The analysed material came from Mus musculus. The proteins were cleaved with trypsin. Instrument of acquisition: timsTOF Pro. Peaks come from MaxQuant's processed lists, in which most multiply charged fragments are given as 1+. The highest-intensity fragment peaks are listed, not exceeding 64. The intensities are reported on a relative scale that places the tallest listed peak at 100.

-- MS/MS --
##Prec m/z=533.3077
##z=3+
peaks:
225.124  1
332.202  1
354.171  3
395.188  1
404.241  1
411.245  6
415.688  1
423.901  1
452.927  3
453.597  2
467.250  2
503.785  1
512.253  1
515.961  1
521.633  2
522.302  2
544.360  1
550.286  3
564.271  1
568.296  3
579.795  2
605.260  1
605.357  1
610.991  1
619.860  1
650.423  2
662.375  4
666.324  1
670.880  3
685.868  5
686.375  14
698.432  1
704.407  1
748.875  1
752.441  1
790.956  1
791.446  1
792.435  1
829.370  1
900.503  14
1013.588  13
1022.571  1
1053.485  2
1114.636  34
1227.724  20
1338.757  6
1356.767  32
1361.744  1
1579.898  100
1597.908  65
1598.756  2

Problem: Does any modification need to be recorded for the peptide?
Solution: Yes, modified as follows: hydroxyisobutyrylation on K7.

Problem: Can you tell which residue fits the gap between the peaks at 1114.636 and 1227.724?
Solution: gap=113.088; residue=leucine or isoleucine (L/I); residue mass=113.084

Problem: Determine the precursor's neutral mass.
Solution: First m/z − 1.00728, then × 3: 1596.901 Da.

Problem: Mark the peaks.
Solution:
411.245 → y3 +HVR
686.375 → y5 +QF
900.503 → y6 +K[+86.0368]
1013.588 → y7 +L
1114.636 → y8 +T
1227.724 → y9 +L
1356.767 → y10 +E
452.927 → y10+++
605.357 → y9-H2O++
1338.757 → y10-H2O
225.124 → b2-NH3
467.250 → b4-NH3
568.296 → b5-NH3
1597.908 → precursor

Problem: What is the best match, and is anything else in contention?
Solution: QLELTLK[+86.0368]QFHVR
Probability: 0.90